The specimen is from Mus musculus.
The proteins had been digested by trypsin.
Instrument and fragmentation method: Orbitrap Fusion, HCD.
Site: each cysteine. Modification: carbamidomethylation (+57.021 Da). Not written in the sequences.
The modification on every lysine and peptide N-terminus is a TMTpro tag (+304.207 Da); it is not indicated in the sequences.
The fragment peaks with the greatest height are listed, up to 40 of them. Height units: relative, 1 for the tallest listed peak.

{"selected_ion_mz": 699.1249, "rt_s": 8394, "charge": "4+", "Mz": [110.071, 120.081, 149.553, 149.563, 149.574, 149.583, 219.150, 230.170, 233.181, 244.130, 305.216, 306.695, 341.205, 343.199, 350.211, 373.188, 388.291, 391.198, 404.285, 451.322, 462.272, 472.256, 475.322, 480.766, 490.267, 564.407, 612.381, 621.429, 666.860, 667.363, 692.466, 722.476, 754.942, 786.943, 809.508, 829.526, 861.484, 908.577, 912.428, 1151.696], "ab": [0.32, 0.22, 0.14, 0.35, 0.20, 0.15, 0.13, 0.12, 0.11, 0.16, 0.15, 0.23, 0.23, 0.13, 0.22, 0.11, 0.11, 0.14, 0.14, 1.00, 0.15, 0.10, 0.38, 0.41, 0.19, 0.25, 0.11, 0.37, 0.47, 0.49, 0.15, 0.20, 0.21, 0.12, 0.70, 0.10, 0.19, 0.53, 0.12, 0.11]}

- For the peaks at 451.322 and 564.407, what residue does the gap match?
  Measured gap 113.085 versus residue mass 113.084: a match to leucine or isoleucine (L/I).

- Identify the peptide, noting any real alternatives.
  VAHSFNCTPIEGM[+15.9949]LSHQLK, probability 0.99

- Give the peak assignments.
  110.071	imm. H
120.081	imm. F
305.216	tag ion
306.695	b3^2+
341.205	b4-H2O^2+
350.211	b4^2+
404.285	b1
451.322	y1
472.256	b6-NH3^2+
475.322	b2
480.766	b6^2+
564.407	y2
612.381	b3
692.466	y3
754.942	y11-CH4SO^2+
786.943	y11^2+
829.526	y4

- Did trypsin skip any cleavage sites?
  None.

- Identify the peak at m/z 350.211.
  m/z 350.211 is b4^2+: the first 4 residues (VAHS), charge 2+.

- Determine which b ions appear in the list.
  b1, b2, b3, b4 and b6.